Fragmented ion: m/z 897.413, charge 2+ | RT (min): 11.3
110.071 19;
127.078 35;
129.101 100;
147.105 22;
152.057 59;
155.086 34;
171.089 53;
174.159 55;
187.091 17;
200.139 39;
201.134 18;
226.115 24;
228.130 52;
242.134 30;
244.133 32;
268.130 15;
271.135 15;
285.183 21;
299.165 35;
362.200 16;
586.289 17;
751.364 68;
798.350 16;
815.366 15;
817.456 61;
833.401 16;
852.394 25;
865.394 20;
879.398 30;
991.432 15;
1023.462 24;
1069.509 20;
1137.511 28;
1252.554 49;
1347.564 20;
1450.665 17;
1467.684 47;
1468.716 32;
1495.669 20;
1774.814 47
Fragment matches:
129.101	y1-H2O
200.139	a2
228.130	b2
244.133	y2-NH3
299.165	b3
362.200	y3
751.364	y6
852.394	y7
1023.462	y9
1137.511	y10
1252.554	y11
1495.669	y14
First choice: NLASGVDNGNTPYETNK (90%)
Modifications: none | Elemental formula: C74H116N22O30 | Calculated mass: 1792.8228 Da | Matched intensity: 38% | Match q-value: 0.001 | Peptide ends: one end was not made by the enzyme

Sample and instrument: The enzyme used for digestion was trypsin.